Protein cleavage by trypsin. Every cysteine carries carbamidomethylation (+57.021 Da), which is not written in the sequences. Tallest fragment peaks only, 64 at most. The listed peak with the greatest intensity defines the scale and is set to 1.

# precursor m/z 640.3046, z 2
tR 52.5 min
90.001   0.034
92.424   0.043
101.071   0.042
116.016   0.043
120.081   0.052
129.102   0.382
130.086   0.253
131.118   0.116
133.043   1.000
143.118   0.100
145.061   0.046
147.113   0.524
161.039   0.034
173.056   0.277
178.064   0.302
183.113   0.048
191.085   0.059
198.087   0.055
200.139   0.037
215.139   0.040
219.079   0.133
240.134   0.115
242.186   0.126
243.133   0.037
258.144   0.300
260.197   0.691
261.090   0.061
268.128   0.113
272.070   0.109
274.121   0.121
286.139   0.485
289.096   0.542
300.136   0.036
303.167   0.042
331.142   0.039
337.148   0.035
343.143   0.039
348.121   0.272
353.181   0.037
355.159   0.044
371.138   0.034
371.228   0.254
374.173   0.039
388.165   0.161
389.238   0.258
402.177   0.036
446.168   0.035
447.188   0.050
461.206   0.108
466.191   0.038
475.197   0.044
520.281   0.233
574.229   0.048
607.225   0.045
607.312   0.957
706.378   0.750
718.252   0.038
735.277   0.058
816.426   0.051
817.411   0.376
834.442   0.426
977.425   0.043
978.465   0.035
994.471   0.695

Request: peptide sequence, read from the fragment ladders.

Neutral precursor mass: 1278.595 Da, from m/z 640.3046 at charge 2+.

y-ion ladder, read starting at the C-terminus, from H2O plus a proton (19.018):
y1 147.113: +128.095 = K
y2 260.197: +113.084 = L/I
y3 389.238: +129.041 = E
y4 520.281: +131.043 = M
y5 607.312: +87.031 = S
y6 706.378: +99.066 = V
y7 834.442: +128.064 = Q
y8 994.471: +160.029 = C(+57.02)
Remaining mass between the last y ion and MH+: 285.13 = a gap that may be E + R, or V + W (this step gives no order)

b series, read from the N-terminus, starting from a proton (1.007):
b2 173.056: +172.049 = a gap that may be D + G (this step gives no order)
b3 286.139: +113.083 = L/I
b4 446.168: +160.029 = C(+57.02)
b5 574.229: +128.061 = Q

Partial sequence: <gap 172.049>LCQVSMELK. Leu and Ile weigh the same, so both are written L.

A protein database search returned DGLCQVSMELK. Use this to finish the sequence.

DG weighs 172.048, for the gap of 172.049.
The peptide's calculated mass is 1278.595 Da.

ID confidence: 0.99
Annotation:
ion	m/z
imm(C(cam))	133.043
y5	607.312
y6	706.378
y8	994.471
y2	260.197
internal CQ	289.096
y1	147.113
b3	286.139
y7	834.442
y1-H2O	129.102
y7-NH3	817.411
a3	258.144
b2	173.056
internal SME	348.121
y3	389.238
y3-H2O	371.228
y1-NH3	130.086
y4	520.281
internal CQV	388.165
internal SM	219.079
y2-H2O	242.186
internal LC	274.121
b3-H2O	268.128
internal SMEL	461.206
internal ME	261.090
internal SM-CO	191.085
y7-H2O	816.426
internal VSME	447.188
b5	574.229
a2	145.061
internal CQVS	475.197
imm(Q)	101.071
internal EL-CO	215.139
internal GLC	331.142
internal MEL	374.173
internal EL	243.133
internal LCQ	402.177
b4	446.168